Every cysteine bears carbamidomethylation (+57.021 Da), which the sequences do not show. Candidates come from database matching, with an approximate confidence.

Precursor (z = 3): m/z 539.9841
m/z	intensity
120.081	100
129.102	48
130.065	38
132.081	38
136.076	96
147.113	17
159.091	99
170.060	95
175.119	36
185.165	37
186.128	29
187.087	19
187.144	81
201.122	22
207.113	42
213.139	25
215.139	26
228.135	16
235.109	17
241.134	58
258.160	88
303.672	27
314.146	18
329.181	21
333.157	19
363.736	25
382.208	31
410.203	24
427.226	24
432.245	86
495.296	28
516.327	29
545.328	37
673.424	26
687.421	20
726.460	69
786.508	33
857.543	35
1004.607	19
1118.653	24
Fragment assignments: imm(F) at 120.081; y1-H2O at 129.102; y1 at 147.113; imm(W) at 159.091; a2 at 258.160; int(TIN) at 329.181; int(NFA) at 333.157; y4 at 432.245; y5 at 545.328; y6 at 673.424; y7 at 786.508; y8 at 857.543; y9 at 1004.607; y10 at 1118.653
Suggested sequence: WVTINFALKLPSTK 99%
Molecular formula: C78H124N18O19; Calculated monoisotopic mass: 1616.9290 Da; Matched intensity: 40%; Bond coverage: 8 of 13; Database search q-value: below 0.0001; Organism: Streptococcus mutans; Order not fixed by the main ion series: W1-I4, P11-T13

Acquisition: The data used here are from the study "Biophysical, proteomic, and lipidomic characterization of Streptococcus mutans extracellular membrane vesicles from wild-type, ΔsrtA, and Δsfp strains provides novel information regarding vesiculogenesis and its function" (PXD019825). Species sampled: Streptococcus mutans serotype C. Recorded for this sample: material: cytoplasmic membrane; medium: Terleckyj defined medium; genotype: wild type. Digestion enzyme: trypsin. Instrument of acquisition: Q Exactive HF.